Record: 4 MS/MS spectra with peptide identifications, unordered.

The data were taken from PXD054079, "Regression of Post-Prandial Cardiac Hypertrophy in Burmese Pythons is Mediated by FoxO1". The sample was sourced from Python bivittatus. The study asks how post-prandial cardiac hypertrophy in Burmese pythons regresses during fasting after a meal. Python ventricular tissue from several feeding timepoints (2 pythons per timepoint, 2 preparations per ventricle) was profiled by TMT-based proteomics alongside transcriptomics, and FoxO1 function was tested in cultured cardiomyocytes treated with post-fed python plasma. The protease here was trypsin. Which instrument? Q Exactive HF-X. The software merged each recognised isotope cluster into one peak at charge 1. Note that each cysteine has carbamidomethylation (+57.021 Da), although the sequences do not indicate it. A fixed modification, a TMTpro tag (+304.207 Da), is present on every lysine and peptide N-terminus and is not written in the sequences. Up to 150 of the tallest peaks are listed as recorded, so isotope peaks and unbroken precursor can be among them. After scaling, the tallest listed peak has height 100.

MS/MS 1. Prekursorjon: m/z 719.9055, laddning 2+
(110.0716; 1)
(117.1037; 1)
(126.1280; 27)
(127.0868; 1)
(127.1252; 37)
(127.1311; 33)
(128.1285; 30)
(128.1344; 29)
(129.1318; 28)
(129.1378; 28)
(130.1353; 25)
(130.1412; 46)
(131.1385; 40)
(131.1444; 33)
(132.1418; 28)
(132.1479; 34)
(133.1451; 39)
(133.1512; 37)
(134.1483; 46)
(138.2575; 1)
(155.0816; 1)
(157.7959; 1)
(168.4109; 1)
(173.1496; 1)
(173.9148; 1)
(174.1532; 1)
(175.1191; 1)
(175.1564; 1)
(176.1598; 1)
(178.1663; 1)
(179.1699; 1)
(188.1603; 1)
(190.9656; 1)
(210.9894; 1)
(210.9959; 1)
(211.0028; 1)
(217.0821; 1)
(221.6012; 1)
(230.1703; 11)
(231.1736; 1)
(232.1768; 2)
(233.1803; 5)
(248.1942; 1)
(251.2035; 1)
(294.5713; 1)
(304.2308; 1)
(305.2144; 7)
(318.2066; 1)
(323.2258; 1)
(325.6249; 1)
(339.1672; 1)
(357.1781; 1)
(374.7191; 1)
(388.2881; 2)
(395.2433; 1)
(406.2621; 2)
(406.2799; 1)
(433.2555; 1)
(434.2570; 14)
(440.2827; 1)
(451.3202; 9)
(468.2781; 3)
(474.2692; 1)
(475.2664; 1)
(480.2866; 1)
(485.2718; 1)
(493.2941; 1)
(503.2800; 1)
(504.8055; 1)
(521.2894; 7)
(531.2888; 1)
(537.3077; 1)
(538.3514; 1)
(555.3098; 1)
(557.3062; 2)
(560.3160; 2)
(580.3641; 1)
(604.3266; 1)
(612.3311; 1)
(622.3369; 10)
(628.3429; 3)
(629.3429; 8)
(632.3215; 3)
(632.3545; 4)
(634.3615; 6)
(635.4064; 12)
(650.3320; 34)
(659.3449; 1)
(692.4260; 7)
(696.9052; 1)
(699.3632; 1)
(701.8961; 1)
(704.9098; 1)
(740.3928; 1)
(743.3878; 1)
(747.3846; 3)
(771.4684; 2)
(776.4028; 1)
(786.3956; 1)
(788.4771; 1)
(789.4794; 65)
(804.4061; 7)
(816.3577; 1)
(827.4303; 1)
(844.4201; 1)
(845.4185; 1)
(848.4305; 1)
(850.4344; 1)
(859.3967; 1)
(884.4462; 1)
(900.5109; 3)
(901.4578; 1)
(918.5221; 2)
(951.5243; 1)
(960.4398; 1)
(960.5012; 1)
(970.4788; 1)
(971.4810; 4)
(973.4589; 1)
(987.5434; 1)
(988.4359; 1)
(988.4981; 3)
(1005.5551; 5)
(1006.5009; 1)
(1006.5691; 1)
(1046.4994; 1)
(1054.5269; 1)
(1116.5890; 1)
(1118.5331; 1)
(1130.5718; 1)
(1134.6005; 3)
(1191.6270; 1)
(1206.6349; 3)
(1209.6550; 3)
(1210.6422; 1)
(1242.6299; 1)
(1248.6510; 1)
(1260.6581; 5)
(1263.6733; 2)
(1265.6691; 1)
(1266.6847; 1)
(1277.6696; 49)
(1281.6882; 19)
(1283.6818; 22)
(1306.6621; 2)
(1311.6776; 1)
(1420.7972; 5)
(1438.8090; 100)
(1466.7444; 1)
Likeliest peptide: ESEPGPSK, 0.99
Fragment annotation: 126.1280 reporter, 127.0868 int. PG-28, 127.1252 reporter, 127.1311 reporter, 128.1285 reporter, 128.1344 reporter, 129.1318 reporter, 129.1378 reporter, 130.1353 reporter, 130.1412 reporter, 131.1385 reporter, 131.1444 reporter, 132.1418 reporter, 132.1479 reporter, 133.1451 reporter, 133.1512 reporter, 134.1483 reporter, 155.0816 int. PG, 217.0821 int. SE, 305.2144 cleaved tag, 339.1672 int. PGPS, 395.2433 y5^2, 406.2621 a1, 434.2570 b1, 451.3202 y1, 493.2941 a2, 503.2800 y7^2, 521.2894 b2, 538.3514 y2, 622.3369 a3, 632.3215 b3-18, 635.4064 y3, 650.3320 b3, 692.4260 y4, 747.3846 b4, 771.4684 y5-18, 776.4028 a5, 786.3956 b5-18, 789.4794 y5, 804.4061 b5, 900.5109 y6-18, 901.4578 b6, 918.5221 y6, 960.5012 a7, 970.4788 b7-18, 987.5434 y7-18, 988.4981 b7, 1005.5551 y7, 1006.5691 y7 M+1, 1438.8090 parent

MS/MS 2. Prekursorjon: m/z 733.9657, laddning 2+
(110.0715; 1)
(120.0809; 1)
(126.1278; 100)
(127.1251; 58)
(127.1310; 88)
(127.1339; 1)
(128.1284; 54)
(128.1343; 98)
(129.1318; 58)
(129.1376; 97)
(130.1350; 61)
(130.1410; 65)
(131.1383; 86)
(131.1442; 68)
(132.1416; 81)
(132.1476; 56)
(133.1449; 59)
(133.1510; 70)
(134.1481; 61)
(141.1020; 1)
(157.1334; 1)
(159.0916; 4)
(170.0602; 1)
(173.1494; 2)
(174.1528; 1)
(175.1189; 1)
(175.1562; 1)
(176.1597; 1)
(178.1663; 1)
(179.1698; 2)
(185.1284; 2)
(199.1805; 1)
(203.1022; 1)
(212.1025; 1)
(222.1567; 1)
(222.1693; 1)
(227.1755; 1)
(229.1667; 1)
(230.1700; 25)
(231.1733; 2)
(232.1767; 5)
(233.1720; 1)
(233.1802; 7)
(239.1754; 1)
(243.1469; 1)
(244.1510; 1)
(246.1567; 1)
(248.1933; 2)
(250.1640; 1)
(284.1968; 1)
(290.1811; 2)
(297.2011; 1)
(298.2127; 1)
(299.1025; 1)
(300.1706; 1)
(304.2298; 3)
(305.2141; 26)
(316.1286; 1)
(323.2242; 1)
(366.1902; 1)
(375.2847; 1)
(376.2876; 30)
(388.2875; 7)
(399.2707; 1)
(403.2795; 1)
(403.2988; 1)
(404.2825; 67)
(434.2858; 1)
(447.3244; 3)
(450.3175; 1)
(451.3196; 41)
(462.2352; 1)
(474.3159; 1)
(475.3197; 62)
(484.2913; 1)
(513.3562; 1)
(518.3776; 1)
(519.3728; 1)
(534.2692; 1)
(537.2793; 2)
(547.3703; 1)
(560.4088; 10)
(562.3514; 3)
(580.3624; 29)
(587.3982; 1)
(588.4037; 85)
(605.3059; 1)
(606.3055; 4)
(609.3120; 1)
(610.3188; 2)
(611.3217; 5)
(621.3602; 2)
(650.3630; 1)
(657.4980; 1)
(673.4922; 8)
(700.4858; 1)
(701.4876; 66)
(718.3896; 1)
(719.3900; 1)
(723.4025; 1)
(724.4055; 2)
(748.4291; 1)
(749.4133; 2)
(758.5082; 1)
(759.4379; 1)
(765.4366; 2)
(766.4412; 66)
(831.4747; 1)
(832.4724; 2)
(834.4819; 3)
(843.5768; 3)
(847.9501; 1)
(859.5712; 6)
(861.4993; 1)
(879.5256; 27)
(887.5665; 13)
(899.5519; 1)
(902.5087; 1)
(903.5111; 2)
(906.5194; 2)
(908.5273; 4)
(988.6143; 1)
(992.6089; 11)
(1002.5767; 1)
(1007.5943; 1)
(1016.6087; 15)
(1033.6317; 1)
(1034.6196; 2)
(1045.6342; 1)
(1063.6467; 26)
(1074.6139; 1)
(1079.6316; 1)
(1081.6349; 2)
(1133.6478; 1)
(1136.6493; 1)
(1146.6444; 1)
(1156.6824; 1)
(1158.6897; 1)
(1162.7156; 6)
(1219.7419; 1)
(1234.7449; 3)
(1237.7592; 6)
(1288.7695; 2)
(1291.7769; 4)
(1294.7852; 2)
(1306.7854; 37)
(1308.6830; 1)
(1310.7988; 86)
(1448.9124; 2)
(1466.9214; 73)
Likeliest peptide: VALIWEK, 0.99
Fragment annotation: 126.1278 reporter, 127.1251 reporter, 127.1310 reporter, 127.1339 reporter, 128.1284 reporter, 128.1343 reporter, 129.1318 reporter, 129.1376 reporter, 130.1350 reporter, 130.1410 reporter, 131.1383 reporter, 131.1442 reporter, 132.1416 reporter, 132.1476 reporter, 133.1449 reporter, 133.1510 reporter, 134.1481 reporter, 157.1334 int. AL-28, 159.0916 imm(W), 185.1284 int. AL, 199.1805 int. LI-28, 227.1755 int. LI, 298.2127 int. ALI, 300.1706 int. IW, 305.2141 cleaved tag, 316.1286 int. WE, 376.2876 a1, 404.2825 b1, 447.3244 a2, 451.3196 y1, 475.3197 b2, 484.2913 int. ALIW, 560.4088 a3, 562.3514 y2-18, 580.3624 y2, 588.4037 b3, 673.4922 a4, 701.4876 b4, 748.4291 y3-18, 749.4133 y3-17, 766.4412 y3, 859.5712 a5, 879.5256 y4, 887.5665 b5, 988.6143 a6, 992.6089 y5, 1016.6087 b6, 1045.6342 y6-18, 1063.6467 y6, 1466.9214 parent

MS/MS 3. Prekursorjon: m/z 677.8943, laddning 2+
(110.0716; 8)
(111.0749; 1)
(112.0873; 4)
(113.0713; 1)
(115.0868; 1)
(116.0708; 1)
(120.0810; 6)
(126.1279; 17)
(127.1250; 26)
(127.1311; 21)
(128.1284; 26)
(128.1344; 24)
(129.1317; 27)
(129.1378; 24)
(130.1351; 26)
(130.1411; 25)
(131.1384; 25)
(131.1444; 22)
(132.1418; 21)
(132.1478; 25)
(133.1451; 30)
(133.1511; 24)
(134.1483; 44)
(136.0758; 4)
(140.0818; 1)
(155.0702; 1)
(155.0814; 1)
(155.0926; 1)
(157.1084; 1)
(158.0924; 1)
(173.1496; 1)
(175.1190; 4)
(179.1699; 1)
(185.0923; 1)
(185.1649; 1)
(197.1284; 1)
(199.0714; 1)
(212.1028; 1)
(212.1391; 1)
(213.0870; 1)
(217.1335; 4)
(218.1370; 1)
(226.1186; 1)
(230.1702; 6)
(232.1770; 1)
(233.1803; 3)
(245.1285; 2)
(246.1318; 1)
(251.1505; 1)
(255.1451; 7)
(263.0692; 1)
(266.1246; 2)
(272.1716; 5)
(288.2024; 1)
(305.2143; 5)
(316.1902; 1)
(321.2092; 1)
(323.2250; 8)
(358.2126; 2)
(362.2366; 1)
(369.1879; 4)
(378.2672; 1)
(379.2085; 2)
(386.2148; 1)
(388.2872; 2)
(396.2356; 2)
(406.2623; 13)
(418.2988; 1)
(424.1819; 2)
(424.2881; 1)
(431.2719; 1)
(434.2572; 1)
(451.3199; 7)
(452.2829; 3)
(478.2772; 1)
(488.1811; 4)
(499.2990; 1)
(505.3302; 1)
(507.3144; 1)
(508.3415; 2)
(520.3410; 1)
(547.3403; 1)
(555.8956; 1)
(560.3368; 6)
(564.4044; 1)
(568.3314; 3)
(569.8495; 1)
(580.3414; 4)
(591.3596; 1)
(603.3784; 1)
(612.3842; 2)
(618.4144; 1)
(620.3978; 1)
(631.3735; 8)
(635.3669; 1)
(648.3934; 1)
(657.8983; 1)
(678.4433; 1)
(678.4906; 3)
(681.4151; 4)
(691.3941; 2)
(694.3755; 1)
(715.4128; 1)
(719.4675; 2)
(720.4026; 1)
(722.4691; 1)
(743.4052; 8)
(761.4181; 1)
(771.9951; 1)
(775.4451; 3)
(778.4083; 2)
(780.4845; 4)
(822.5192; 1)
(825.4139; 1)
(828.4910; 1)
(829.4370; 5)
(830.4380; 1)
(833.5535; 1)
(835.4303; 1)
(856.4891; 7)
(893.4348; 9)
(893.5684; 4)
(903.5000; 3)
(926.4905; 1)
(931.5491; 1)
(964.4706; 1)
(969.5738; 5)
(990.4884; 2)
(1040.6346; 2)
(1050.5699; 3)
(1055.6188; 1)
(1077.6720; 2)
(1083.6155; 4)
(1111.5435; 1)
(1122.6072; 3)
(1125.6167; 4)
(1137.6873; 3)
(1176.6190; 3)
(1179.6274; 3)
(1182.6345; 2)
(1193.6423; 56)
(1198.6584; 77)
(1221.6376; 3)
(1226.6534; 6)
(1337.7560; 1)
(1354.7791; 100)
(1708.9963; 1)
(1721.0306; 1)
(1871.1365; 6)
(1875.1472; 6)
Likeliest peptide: FQYLLNPR, 0.90
Fragment annotation: 112.0873 imm(R-17), 120.0810 imm(F), 126.1279 reporter, 127.1250 reporter, 127.1311 reporter, 128.1284 reporter, 128.1344 reporter, 129.1317 reporter, 129.1378 reporter, 130.1351 reporter, 130.1411 reporter, 131.1384 reporter, 131.1444 reporter, 132.1418 reporter, 132.1478 reporter, 133.1451 reporter, 133.1511 reporter, 134.1483 reporter, 136.0758 imm(Y), 157.1084 y1-18, 158.0924 y1-17, 175.1190 y1, 255.1451 y2-17, 272.1716 y2, 305.2143 cleaved tag, 369.1879 y3-17, 386.2148 y3, 424.2881 a1, 452.2829 b1, 499.2990 y4, 580.3414 b2, 612.3842 y5, 715.4128 a3, 743.4052 b3, 775.4451 y6, 828.4910 a4, 856.4891 b4, 903.5000 y7, 969.5738 b5, 1055.6188 a6, 1083.6155 b6, 1354.7791 parent

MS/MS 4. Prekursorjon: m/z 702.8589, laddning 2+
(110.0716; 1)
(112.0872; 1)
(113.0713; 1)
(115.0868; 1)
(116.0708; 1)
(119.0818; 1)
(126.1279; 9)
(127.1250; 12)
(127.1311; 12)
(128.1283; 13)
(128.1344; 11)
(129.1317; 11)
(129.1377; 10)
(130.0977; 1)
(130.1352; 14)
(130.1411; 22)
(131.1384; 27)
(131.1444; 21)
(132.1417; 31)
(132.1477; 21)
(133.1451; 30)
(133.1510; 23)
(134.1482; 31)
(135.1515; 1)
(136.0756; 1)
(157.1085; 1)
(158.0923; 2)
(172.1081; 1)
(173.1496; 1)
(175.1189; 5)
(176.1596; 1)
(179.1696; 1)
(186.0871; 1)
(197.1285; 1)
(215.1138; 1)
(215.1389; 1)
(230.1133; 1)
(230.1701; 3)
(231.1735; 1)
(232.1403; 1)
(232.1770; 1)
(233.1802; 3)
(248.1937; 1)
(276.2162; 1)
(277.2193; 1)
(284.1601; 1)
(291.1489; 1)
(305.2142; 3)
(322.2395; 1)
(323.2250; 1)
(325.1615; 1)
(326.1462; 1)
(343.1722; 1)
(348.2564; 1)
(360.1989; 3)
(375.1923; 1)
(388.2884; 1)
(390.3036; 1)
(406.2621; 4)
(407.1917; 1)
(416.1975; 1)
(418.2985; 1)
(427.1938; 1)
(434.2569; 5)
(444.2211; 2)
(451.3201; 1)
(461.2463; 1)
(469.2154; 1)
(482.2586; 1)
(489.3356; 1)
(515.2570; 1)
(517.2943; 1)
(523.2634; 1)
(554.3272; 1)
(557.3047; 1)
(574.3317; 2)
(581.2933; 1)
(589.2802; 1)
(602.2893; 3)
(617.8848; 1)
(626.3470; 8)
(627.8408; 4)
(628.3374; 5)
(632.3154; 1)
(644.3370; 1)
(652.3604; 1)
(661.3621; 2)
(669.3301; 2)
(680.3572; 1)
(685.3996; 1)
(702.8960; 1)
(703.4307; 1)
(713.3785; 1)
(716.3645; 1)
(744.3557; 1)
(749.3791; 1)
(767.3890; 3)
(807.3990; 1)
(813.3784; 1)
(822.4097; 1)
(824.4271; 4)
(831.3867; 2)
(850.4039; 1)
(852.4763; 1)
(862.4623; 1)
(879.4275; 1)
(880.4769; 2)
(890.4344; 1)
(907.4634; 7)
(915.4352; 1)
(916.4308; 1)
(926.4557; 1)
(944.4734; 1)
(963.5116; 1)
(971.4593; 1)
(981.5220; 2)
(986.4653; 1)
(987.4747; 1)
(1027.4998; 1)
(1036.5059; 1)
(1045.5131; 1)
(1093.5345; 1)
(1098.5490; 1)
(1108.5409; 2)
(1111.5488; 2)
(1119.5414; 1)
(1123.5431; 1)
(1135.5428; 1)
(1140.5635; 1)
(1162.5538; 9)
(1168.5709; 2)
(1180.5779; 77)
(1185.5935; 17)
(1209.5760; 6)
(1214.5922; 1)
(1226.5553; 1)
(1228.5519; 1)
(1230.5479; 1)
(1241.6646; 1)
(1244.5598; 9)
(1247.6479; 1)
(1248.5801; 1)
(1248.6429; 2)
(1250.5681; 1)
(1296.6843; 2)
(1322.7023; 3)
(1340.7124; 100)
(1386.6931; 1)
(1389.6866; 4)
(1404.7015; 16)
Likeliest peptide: EM[+15.9949]YSLTQGR, 0.90
Fragment annotation: 112.0872 imm(R-17), 126.1279 reporter, 127.1250 reporter, 127.1311 reporter, 128.1283 reporter, 128.1344 reporter, 129.1317 reporter, 129.1377 reporter, 130.1352 reporter, 130.1411 reporter, 131.1384 reporter, 131.1444 reporter, 132.1417 reporter, 132.1477 reporter, 133.1451 reporter, 133.1510 reporter, 134.1482 reporter, 135.1515 reporter, 136.0756 imm(Y), 157.1085 y1-18, 158.0923 y1-17, 175.1189 y1, 215.1138 y2-17, 232.1403 y2, 305.2142 cleaved tag, 343.1722 y3-17, 360.1989 y3, 406.2621 a1, 434.2569 b1, 444.2211 y4-17, 461.2463 y4, 517.2943 b2-64, 557.3047 y5-17, 574.3317 y5, 581.2933 b2, 644.3370 y6-17, 661.3621 y6, 680.3572 b3-64, 716.3645 a3, 744.3557 b3, 767.3890 b4-64, 807.3990 y7-17, 813.3784 b4-18, 824.4271 y7, 831.3867 b4, 880.4769 b5-64, 907.4634 y8-64, 926.4557 b5-18, 944.4734 b5, 971.4593 y8, 981.5220 b6-64, 1027.4998 b6-18, 1045.5131 b6, 1404.7015 parent